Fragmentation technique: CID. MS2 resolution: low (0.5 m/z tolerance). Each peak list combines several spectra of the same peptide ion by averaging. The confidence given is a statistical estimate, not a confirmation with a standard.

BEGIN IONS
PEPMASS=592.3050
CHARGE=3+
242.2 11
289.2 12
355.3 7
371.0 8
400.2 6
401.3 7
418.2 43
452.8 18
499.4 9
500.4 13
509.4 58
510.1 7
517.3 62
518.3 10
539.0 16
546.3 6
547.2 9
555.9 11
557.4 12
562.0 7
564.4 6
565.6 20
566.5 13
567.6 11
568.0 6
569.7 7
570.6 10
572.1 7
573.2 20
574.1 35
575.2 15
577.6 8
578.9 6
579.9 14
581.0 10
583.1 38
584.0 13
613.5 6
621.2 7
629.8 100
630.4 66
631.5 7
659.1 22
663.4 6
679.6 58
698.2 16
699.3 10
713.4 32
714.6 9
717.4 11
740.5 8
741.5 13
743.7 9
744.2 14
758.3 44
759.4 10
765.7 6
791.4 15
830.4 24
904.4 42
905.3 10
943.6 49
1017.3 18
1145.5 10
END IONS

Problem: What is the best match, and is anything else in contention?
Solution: LEM[+15.9949]DSAQLIQLVENR
Chance of being right: 99%

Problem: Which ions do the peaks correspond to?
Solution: 289.2 y2, 418.2 y3, 517.3 y4, 630.4 y5, 758.3 y6, 663.4 b6, 791.4 b7, 904.4 b8, 452.8 b8++, 509.4 b9++, 1145.5 b10, 573.2 b10++, 629.8 b11++, 679.6 b12++, 744.2 b13++, 400.2 y3-H2O, 740.5 y6-H2O, 500.4 b9-H2O++, 564.4 b10-H2O++, 518.3 y4 isotope, 631.5 y5 isotope, 759.4 y6 isotope, 905.3 b8 isotope

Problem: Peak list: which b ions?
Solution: b6, b7, b8, b9, b10, b11, b12 and b13.